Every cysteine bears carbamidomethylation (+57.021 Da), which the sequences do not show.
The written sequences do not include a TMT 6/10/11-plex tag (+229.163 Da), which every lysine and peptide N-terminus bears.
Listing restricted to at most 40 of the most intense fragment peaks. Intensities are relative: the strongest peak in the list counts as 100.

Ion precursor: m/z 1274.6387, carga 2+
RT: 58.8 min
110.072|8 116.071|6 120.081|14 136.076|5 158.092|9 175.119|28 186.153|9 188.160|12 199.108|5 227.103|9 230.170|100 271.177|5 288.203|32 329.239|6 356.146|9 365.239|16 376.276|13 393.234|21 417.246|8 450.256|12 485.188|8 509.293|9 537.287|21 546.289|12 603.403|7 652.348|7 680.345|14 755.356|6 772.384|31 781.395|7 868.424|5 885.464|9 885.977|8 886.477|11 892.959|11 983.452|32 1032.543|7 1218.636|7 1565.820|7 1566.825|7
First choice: YGSE(+14.02)TSDFTVSVFIPEEELR
Probability correct: 90%
Not ruled out: none in contention
PTMs: methylation on E4
Formula: C112[13C]4H175N24[15N]O39
Bond coverage: 15 of 19
Source protein: Myomesin-1 (Myom1, Q62234)
Residues: 1634-1653
Neutral mass: 2547.263 Da
Order not shown by the fragments: F8-V10, S11-V12, P15-E16
Identified fragments:
- Imm-F, 120.081
- Imm-Y, 136.076
- y_1-NH3, 158.092
- y_1, 175.119
- internal PE-CO, 199.108
- internal PE, 227.103
- cleaved tag, 230.170
- y_2-NH3, 271.177
- y_2, 288.203
- internal PEE, 356.146
- a_1, 365.239
- b_1, 393.234
- y_3, 417.246
- b_2, 450.256
- internal PEEE, 485.188
- a_3, 509.293
- b_3, 537.287
- y_4, 546.289
- a_4, 652.348
- b_4, 680.345
- y_6-NH3, 755.356
- y_6, 772.384
- b_5, 781.395
- b_6, 868.424
- y_7, 885.464
- b_7, 983.452
- y_8, 1032.543
- y_10, 1218.636
- y_13, 1565.820
- y_13 13C, 1566.825

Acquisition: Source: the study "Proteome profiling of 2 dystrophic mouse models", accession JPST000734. Sample: Mus musculus. The sample: strain: C57BL/6 background; material: tibialis anterior muscle; health: mixed: healthy and Duchenne muscular dystrophy models; multiplexed genotypes: wild type, mdx, mdx52 (3 mice each); fraction: IEF fraction 14. The proteins underwent trypsin digestion. MS instrument: Q Exactive | fragmentation: HCD.